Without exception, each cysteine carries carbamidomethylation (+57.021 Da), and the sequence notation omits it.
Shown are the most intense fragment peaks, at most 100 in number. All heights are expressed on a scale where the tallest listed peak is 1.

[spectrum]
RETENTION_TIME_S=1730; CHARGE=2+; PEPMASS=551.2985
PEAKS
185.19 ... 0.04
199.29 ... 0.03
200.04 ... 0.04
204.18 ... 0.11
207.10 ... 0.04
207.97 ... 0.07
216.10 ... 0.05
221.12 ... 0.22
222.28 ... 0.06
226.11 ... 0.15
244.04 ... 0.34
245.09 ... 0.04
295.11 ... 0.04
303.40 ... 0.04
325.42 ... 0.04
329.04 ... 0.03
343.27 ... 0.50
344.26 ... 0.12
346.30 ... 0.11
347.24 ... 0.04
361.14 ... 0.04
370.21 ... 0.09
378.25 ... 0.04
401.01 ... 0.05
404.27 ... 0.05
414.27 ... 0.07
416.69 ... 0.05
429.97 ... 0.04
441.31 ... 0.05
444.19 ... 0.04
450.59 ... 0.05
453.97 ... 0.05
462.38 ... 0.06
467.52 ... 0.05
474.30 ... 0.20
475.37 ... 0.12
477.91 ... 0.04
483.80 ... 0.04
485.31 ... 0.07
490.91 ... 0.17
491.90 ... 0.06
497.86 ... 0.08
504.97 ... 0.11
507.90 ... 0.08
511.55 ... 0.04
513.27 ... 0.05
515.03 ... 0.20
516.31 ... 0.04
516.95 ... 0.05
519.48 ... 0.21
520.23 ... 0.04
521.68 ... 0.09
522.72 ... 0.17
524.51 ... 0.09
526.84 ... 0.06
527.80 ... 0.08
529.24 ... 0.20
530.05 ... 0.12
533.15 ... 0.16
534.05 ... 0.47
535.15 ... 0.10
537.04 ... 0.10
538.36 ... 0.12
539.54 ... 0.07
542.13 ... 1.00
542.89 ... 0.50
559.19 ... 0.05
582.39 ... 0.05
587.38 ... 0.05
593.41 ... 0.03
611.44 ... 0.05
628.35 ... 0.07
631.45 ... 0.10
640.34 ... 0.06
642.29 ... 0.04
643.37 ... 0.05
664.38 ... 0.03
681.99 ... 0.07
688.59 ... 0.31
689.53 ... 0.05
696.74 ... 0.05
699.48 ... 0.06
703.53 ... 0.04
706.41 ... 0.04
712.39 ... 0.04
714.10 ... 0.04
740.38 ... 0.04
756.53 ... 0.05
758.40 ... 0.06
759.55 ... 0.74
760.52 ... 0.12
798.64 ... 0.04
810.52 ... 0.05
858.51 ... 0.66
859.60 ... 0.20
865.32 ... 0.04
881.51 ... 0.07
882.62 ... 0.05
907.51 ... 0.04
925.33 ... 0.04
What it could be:
1. NEVATLQAAGK	0.99
Modified residues: none
Calculated mass: 1100.5826 Da
Backbone bonds with an ion: 7 of 10
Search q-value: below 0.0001
Peak labels:
- 204.18: y2 +GK
- 346.30: y4 +AA
- 474.30: y5 +Q
- 587.38: y6 +L
- 688.59: y7 +T
- 759.55: y8 +A
- 858.51: y9 +V
- 244.04: b2 +NE
- 343.27: b3 +V
- 414.27: b4 +A
- 628.35: b6 +TL
- 756.53: b7 +Q
- 226.11: b2-H2O
- 611.44: b6-NH3
- 810.52: b8-NH3
- 881.51: b9-NH3
- 216.10: a2
- 542.13: parent-H2O++
- 689.53: y7 13C
- 760.52: y8 13C
- 859.60: y9 13C
- 882.62: b9-NH3 13C

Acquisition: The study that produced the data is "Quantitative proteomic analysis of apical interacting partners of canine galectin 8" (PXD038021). Organism of origin: Canis lupus familiaris. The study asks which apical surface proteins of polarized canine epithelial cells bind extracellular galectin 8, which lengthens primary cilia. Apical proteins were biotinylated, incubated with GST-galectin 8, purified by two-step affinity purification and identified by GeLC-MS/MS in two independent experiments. Conditions of this sample: treatment: GST-galectin 8 pull-down; extract: apical biotinylation and two-step affinity purification. Digestion of the proteins employed trypsin. Instrument = LTQ Orbitrap Elite; fragmentation = CID. Fragments were measured at unit resolution, so match them within 0.5 m/z.